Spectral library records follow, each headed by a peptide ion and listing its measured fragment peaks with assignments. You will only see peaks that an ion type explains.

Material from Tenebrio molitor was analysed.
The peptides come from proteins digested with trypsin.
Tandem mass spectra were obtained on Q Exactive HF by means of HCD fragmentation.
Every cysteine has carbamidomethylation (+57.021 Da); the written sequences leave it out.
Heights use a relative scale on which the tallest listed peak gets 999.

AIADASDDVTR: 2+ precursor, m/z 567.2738
157.13 999 a_2
175.12 338 y_1
185.13 466 b_2
375.24 115 y_3
490.26 158 y_4
605.29 88 y_5
692.32 269 y_6
763.36 417 y_7
949.42 797 y_9
Match confidence: 0.99

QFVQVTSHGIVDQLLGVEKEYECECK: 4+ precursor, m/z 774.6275
110.07 496 imm H
120.08 568 imm F
129.10 971 y_1-H2O
136.08 512 imm Y
147.11 281 y_1
200.14 206 int. VQ-CO
201.12 207 int. VT
228.13 506 int. VQ
244.09 247 int. DQ
248.14 470 a_2
276.13 235 b_2
307.14 644 y_2
343.16 228 int. VDQ
357.18 219 int. DQL
358.18 372 b_3-NH3
375.20 282 b_3
455.23 204 b_8-H2O++
483.74 486 b_9-H2O++
486.23 226 b_4-NH3
540.29 229 b_10-H2O++
573.24 222 y_8++
596.22 373 y_4
647.33 222 b_12-H2O++
711.36 596 b_13-H2O++
715.80 414 y_11++
716.30 424 y_11++ isotope
767.91 218 b_14-H2O++
768.41 350 b_14-NH3++
769.37 262 y_19+++
770.13 260 precursor-H2O++++
770.37 999 precursor-NH3++++
770.62 719 precursor-NH3++++ isotope
772.34 498 y_12++
888.31 360 y_6
950.43 285 y_15++
999.97 304 y_16++
1017.36 524 y_7
1080.55 216 b_10-NH3
1085.02 431 y_18++
1145.45 309 y_8
1274.49 345 y_9
1430.59 443 y_11
Match confidence: 0.99